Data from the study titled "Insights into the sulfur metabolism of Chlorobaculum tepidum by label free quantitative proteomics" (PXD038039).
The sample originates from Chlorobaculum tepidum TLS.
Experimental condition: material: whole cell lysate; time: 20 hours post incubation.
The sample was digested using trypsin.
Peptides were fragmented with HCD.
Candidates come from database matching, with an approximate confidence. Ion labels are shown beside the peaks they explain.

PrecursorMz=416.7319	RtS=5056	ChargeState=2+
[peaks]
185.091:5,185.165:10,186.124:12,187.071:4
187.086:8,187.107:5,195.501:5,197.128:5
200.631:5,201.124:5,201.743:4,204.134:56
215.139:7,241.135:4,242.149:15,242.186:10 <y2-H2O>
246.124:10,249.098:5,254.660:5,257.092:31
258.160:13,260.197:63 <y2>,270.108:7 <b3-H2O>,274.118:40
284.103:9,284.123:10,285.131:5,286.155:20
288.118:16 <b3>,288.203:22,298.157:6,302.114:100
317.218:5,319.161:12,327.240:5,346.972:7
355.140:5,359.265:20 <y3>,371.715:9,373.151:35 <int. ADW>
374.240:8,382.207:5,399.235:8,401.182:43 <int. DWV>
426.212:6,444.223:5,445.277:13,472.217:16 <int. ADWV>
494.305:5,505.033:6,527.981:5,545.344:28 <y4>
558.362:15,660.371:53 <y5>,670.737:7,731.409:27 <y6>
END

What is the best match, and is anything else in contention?
TADWVIK (almost certain)

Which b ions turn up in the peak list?
b3.